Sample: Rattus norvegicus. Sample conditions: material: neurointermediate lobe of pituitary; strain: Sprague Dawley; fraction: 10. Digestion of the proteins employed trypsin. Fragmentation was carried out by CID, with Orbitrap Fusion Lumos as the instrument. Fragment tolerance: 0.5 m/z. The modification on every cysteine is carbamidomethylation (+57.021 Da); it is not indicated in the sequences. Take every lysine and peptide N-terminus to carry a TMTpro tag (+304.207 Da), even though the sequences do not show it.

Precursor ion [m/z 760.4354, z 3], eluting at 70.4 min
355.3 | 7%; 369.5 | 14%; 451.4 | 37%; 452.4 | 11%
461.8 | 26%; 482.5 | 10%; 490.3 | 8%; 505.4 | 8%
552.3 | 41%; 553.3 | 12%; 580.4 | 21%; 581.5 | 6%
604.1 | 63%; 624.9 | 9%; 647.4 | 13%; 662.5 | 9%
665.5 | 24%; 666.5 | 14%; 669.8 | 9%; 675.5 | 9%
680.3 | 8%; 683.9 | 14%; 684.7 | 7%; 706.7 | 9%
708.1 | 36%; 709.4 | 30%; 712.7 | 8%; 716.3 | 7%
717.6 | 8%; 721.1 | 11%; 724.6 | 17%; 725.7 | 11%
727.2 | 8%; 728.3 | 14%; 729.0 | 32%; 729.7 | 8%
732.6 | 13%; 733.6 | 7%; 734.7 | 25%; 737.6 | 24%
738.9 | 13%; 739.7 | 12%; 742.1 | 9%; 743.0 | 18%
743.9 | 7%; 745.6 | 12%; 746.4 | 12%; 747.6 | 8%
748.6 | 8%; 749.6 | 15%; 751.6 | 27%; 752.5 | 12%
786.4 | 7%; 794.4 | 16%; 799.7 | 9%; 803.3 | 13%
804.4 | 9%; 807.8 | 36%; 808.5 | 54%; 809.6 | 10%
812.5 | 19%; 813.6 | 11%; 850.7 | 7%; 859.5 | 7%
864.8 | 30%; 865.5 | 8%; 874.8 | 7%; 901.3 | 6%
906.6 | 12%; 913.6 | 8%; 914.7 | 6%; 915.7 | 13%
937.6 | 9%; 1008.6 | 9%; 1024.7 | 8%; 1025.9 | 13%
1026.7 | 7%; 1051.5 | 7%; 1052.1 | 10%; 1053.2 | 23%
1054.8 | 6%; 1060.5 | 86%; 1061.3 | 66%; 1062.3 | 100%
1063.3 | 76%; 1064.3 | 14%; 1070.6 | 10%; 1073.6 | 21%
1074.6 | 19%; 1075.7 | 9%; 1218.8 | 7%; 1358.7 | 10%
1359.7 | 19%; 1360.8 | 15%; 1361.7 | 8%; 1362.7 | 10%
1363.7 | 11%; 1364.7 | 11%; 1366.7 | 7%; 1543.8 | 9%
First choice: KPEQDCTFITK
Conf.: 99%
Modified residues: only the fixed ones
Formula: C83[13C]21H170N18[15N]6O29S
Error: +1.4 ppm
Explained intensity: 25%
Backbone bonds with an ion: 8 of 10
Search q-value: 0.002
Taxon: Rattus norvegicus
Measured neutral mass: 2278.284 Da
Order taken from the database: P2-E3, Q4-D5
Interpreted peaks:
- b5++, 604.1
- y2, 552.3
- y1, 451.4
- b8++, 807.8
- b9++, 864.8
- b7++, 734.7
- y3, 665.5
- b1, 737.6
- y6, 1073.6
- y4, 812.5
- b6++, 683.9
- b1++, 369.5
- y3 iso1, 666.5
- y2 iso1, 553.3
- y1 iso1, 452.4
- y4 iso1, 813.6
- b3++, 482.5
- y5, 913.6
- b6, 1366.7